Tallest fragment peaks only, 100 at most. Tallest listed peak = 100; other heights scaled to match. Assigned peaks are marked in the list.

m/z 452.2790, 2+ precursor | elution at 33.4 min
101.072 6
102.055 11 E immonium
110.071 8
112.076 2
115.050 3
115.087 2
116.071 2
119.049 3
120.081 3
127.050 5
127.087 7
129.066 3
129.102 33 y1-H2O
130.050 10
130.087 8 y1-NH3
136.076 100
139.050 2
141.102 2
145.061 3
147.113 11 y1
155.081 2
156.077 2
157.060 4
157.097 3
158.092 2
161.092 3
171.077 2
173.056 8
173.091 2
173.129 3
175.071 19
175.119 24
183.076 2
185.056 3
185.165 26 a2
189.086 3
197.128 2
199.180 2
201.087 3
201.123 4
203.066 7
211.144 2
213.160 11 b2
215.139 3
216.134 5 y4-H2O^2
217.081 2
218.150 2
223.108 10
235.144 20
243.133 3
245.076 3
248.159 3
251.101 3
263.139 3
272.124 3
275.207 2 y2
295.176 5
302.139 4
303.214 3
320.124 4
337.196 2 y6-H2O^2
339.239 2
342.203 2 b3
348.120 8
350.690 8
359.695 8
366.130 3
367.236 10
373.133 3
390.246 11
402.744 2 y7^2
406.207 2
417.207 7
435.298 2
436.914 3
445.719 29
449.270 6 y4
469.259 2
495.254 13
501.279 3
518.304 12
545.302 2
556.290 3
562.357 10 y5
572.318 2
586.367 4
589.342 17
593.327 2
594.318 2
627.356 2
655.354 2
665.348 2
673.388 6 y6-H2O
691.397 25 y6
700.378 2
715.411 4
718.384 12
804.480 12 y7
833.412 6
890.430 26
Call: VLELSSKK
Probability correct: 99%
Mods: none; Elemental formula: C40H74N10O13; Calculated monoisotopic mass: 902.5437 Da; Precursor mass error: -0.3 ppm; Bond coverage: 6 of 7; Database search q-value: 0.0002; Protein: Myocardial zonula adherens protein (Myzap, Q3UIJ9); Species: Mus musculus; Residues the ladder does not order: none

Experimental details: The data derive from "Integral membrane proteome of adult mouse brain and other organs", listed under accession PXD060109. Sample organism: Mus musculus. Conditions of this sample: genotype: wild type; material: lung; extract: integral membrane fraction (carbonate-extracted); time: adult. Protein digestion was performed with trypsin.